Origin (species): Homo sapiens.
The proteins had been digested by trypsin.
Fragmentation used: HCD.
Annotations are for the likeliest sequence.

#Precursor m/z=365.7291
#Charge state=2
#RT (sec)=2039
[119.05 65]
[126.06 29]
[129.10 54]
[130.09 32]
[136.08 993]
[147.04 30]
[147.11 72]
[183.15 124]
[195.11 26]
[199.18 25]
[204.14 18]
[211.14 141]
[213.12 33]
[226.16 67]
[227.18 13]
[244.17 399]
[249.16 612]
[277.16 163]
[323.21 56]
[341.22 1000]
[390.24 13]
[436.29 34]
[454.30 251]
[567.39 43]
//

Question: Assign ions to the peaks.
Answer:
y_1	147.11
y_2	244.17
y_3	341.22
y_4	454.30
y_5	567.39
b_2	277.16
b_3	390.24
y_1-H2O	129.10
y_1-NH3	130.09
y_2-H2O	226.16
y_3-H2O	323.21
y_4-H2O	436.29
a_2	249.16
int. LP-CO	183.15
int. PP	195.11
int. LL-CO	199.18
int. LP	211.14
int. LL	227.18
immonium Y	136.08

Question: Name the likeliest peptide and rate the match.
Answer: YLLPPK
Reliability: 0.98